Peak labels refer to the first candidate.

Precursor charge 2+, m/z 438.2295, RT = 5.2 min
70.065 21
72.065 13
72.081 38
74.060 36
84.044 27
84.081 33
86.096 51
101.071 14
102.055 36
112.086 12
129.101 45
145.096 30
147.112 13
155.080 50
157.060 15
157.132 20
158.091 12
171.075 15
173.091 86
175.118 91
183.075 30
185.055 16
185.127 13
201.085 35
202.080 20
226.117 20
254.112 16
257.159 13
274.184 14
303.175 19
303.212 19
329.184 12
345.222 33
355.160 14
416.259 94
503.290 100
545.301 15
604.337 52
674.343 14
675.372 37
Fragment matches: V immonium at 72.081, T immonium at 74.060, E-H2O immonium at 84.044, a1 at 102.055, R-NH3 immonium at 112.086, y1-NH3 at 158.091, a2 at 173.091, y1 at 175.118, b2-H2O at 183.075, b2 at 201.085, b3-H2O at 254.112, y2-NH3 at 257.159, y2 at 274.184, y7-H2O++ at 329.184, y3 at 345.222, b4-H2O at 355.160, y4 at 416.259, y5 at 503.290, y6 at 604.337, y7 at 675.372
Proposed peptide: EAATSAAVR
Conf.: near certain, 99%
Formula: C35H62N12O14 | Error: -7.3 ppm | Bond coverage: 7 of 8 | Protein match: HEAT repeat domain-containing protein (NITMOv2_4496, A0A0K2GIV2) | Organism: Nitrospira moscoviensis | Neutral mass: 874.444 Da | Order not shown by the fragments: E1-A2

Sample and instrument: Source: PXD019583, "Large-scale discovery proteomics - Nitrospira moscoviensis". organism=Nitrospira moscoviensis. The sample: run type: fraction series; strain: M-1; genome: NZ_CP011801.1; material: cells; medium: NOB mineral salts medium with nitrite; setting: membrane bioreactor, steady state; extract: soluble protein fraction, high pH reversed-phase fractionated; fraction: high pH fraction 1. Digested with trypsin. Run on Q Exactive.